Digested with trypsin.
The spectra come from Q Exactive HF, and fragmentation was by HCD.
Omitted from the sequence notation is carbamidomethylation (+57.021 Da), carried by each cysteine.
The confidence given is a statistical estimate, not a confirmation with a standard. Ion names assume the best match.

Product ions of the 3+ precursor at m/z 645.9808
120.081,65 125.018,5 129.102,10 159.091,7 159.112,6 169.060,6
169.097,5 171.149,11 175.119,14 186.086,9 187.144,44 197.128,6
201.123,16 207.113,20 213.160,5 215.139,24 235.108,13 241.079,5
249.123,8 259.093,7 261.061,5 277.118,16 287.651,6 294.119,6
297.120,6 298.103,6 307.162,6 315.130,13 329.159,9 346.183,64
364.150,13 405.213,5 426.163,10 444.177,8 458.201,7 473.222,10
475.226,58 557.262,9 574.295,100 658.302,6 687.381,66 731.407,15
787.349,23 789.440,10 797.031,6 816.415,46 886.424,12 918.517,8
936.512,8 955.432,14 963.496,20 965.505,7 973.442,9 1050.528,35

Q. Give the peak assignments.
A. 175.12 y1, 346.18 y3, 475.23 y4, 574.30 y5, 287.65 y5^2, 687.38 y6, 816.42 y7, 963.50 y8, 1050.53 y9, 215.14 b2, 473.22 b4, 658.30 b6, 787.35 b7, 886.42 b8, 973.44 b9, 329.16 y3-NH3, 458.20 y4-NH3, 557.26 y5-NH3, 197.13 b2-H2O, 955.43 b9-H2O, 187.14 a2, 186.09 int(GQ), 207.11 int(SF-CO), 213.16 int(IV), 235.11 int(SF), 249.12 int(FE-CO), 259.09 int(EE), 277.12 int(FE), 297.12 int(EGQ-H2O), 315.13 int(EGQ), 364.15 int(SFE), 120.08 imm F

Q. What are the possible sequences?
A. TLEEGQEVSFEIVEGNR (0.99)

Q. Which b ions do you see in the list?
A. b2, b4, b6, b7, b8 and b9.

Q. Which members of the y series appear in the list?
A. y1, y3, y4, y5, y6, y7, y8 and y9.

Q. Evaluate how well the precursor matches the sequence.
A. Theory gives m/z 645.9813; the error is then -0.8 ppm.

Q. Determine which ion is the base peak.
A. m/z 574.295 is identified as y5, representing the last 5 residues (VEGNR), charge 1+.